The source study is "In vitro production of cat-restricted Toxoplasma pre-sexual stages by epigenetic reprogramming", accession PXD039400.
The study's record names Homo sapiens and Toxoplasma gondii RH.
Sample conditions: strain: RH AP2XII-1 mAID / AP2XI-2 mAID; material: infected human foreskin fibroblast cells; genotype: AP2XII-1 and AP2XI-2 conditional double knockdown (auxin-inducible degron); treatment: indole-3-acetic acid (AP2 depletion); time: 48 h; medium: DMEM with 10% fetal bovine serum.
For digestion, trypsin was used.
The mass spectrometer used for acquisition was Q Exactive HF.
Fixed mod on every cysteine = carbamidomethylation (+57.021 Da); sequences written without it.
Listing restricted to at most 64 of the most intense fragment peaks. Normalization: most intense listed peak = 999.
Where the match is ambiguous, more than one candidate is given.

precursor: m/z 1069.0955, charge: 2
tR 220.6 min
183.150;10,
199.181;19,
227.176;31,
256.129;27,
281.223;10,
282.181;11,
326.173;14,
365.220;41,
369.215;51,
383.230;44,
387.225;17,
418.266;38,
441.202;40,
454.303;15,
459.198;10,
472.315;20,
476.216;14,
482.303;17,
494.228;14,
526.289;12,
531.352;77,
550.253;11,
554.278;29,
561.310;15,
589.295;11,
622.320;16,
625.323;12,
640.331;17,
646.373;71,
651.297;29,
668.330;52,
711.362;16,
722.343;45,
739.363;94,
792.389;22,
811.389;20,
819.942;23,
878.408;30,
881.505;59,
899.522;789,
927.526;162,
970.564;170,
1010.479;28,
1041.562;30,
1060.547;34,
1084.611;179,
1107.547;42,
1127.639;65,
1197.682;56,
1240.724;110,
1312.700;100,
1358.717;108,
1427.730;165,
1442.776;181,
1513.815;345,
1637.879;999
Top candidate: LLSSVPIDDLNAPGVDIGTLK
How sure: firm, 99%
Modified residues: none
Elemental formula: C95H161N23O32
Error: +4.0 ppm
Explained intensity: 63%
Cleavages seen: 11 of 20
Annotation:
mz,ion
1637.879,y16
899.522,y9
1084.611,y11
970.564,y10
1427.730,y14
1312.700,y13
531.352,y5
646.373,y6
881.505,y9-H2O
1197.682,y12
668.330,int PIDDLN
383.230,b4-H2O
441.202,int PIDD
418.266,y4
227.176,b2
199.181,a2
387.225,int LSSV
482.303,b5-H2O
326.173,int PID